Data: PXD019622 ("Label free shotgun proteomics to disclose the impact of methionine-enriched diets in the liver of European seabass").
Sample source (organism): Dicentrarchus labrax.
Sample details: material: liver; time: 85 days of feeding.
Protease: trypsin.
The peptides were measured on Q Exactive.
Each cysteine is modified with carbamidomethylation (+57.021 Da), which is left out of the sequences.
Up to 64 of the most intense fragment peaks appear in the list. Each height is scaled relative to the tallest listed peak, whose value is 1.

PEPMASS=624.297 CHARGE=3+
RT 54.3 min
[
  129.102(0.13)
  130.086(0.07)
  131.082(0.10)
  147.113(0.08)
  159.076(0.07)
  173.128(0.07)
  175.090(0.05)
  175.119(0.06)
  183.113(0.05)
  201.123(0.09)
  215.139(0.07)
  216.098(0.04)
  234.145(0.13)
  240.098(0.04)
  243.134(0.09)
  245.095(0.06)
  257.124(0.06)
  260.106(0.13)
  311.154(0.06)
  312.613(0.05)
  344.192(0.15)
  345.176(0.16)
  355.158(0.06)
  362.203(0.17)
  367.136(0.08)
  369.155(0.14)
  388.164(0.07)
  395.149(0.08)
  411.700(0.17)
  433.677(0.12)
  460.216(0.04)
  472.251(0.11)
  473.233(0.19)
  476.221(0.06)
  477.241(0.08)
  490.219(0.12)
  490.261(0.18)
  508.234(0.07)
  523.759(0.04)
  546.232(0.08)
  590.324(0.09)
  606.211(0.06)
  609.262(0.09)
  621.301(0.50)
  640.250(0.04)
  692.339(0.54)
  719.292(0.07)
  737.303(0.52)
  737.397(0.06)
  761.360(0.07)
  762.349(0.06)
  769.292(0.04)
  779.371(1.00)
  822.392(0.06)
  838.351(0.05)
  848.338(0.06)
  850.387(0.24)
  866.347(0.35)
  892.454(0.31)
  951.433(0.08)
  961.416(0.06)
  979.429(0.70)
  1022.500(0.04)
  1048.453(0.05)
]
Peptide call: LPCHGGDLELSAMQQSK
Chance of being right: 0.99
Modified residues: only the fixed ones; Chemical formula: C77H127N23O27S2
What each peak is:
[
  129.102(0.13) [y1-18]
  130.086(0.07) [y1-17]
  131.082(0.10) [int SA-28]
  147.113(0.08) [y1]
  159.076(0.07) [int SA]
  173.128(0.07) [int LS-28]
  175.090(0.05) [none]
  175.119(0.06) [none]
  183.113(0.05) [int LS-18]
  201.123(0.09) [int LS]
  215.139(0.07) [int LE-28]
  216.098(0.04) [int QS]
  234.145(0.13) [y2]
  240.098(0.04) [none]
  243.134(0.09) [int LE]
  245.095(0.06) [none]
  257.124(0.06) [int QQ]
  260.106(0.13) [int MQ]
  311.154(0.06) [y5(2+)]
  312.613(0.05) [none]
  344.192(0.15) [y3-18]
  345.176(0.16) [y3-17]
  355.158(0.06) [none]
  362.203(0.17) [y3]
  367.136(0.08) [int HGGD]
  369.155(0.14) [b7(2+)]
  388.164(0.07) [int MQQ]
  395.149(0.08) [int PCH]
  411.700(0.17) [none]
  433.677(0.12) [none]
  460.216(0.04) [none]
  472.251(0.11) [y4-18]
  473.233(0.19) [y4-17]
  476.221(0.06) [none]
  477.241(0.08) [none]
  490.219(0.12) [b9(2+)]
  490.261(0.18) [y4]
  508.234(0.07) [b4]
  523.759(0.04) [none]
  546.232(0.08) [none]
  590.324(0.09) [none]
  606.211(0.06) [none]
  609.262(0.09) [none]
  621.301(0.50) [y5]
  640.250(0.04) [none]
  692.339(0.54) [y6]
  719.292(0.07) [b7-18]
  737.303(0.52) [b7]
  737.397(0.06) [none]
  761.360(0.07) [y7-18]
  762.349(0.06) [y7-17]
  769.292(0.04) [none]
  779.371(1.00) [y7]
  822.392(0.06) [a8]
  838.351(0.05) [none]
  848.338(0.06) [none]
  850.387(0.24) [b8]
  866.347(0.35) [none]
  892.454(0.31) [y8]
  951.433(0.08) [a9]
  961.416(0.06) [b9-18]
  979.429(0.70) [b9]
  1022.500(0.04) [none]
  1048.453(0.05) [none]
]